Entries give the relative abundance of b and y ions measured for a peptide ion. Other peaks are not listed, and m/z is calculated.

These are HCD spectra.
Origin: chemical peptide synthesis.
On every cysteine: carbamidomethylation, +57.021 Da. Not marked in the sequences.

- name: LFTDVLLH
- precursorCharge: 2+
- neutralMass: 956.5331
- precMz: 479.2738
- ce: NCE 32
          MZ    Intensity   annotation
     156.077          100           y1
     261.160           22           b2
     269.161           53           y2
     362.207            2           b3
     382.245           16           y3
     481.313           17           y4
     576.303            6           b5
     596.340           16           y5
     689.387            3           b6
     697.388           57           y6
     844.456           14           y7

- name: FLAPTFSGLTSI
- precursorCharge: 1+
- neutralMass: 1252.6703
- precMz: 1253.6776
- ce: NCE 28
          MZ    Intensity   annotation
     261.160            4           b2
     320.182            3           y3
     332.197            6           b3
     530.297            6           b5
     577.319            6           y6
     677.366           15           b6
     724.388           11           y7
     764.398           12           b7
     821.419           17           b8
     825.435            2           y8
     922.488          100           y9
     934.503           27           b9
     993.525           35          y10
    1035.551           18          b10
    1122.583            7          b11

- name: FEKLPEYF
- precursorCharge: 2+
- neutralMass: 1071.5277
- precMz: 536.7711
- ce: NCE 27
          MZ    Intensity   annotation
     166.086          100           y1
     277.118           14           b2
     329.150           33           y2
     372.700            6        b6^2+
     405.213            7           b3
     454.232            7        b7^2+
     518.297           27           b4
     555.245           21           y4
     615.350            3           b5
     668.329            5           y5
     744.393           46           b6
     796.424           29           y6
     907.456           36           b7
     925.467           13           y7

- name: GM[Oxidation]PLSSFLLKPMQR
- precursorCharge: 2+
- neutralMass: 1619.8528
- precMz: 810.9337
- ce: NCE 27
          MZ    Intensity   annotation
     175.119            3           y1
     205.064            9           b2
     302.117            2           b3
     415.201            5           b4
     502.233            3           b5
     531.271           33           y4
     560.321            1        y9^2+
     603.837            5       y10^2+
     659.366           15           y5
     660.379            3       y11^2+
     708.905          100       y12^2+
     772.450           12           y6
     849.417            3           b8
     885.534            8           y7
     962.502            5           b9
    1032.602            7           y8
    1090.597            2          b10
    1119.634            9           y9
    1206.666           18          y10
    1319.750            2          y11
    1416.803           16          y12

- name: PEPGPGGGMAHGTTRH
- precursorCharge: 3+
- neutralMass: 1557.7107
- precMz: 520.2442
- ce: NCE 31
          MZ    Intensity   annotation
     156.077           14           y1
     227.103           37           b2
     354.680            4        y6^2+
     381.177            1           b4
     390.199            1        y7^2+
     484.230            1        y9^2+
     512.741            5       y10^2+
     514.273            3           y4
     541.251            8       y11^2+
     571.295           11           y5
     589.778           36       y12^2+
     618.289           39       y13^2+
     666.815          100       y14^2+
     708.354            6           y6
     731.336            1       y15^2+
     779.391            3           y7
    1024.474            1          y10
    1081.496            2          y11

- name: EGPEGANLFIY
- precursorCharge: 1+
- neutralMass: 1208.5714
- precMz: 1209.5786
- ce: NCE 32
          MZ    Intensity   annotation
     284.124          100           b3
     413.167           17           b4
     470.188           15           b5
     541.225           66           b6
     655.268           36           b7
     768.352          100           b8
     915.421           72           b9
    1028.505           26          b10

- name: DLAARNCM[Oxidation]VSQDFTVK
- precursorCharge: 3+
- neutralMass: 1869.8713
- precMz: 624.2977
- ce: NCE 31
          MZ    Intensity   annotation
     147.113           22           y1
     229.118           48           b2
     246.181           13           y2
     300.155           11           b3
     347.229           11           y3
     371.193            3           b4
     401.187            6        b7^2+
     474.705            4        b8^2+
     494.297           19           y4
     527.294            2           b5
     535.763            5        y9^2+
     609.324           13           y5
     641.337            5           b6
     737.383           12           y6
     750.850            9       y12^2+
     786.369           31       y13^2+
     801.367            9           b7
     821.887          100       y14^2+
     824.415           46           y7
     923.483           16           y8
     948.403           10           b8
    1047.471            2           b9
    1070.519            3           y9

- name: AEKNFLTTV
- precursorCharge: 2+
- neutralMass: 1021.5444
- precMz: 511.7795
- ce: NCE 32
          MZ    Intensity   annotation
     118.086           31           y1
     201.087           18           b2
     219.134          100           y2
     320.182           10           y3
     329.182            5           b3
     352.192            2        b6^2+
     402.716            5        b7^2+
     443.225           11           b4
     453.240            2        b8^2+
     590.293           25           b5
     703.377           22           b6
     804.425           16           b7
     822.472           13           y7
     905.473            4           b8
     951.515            1           y8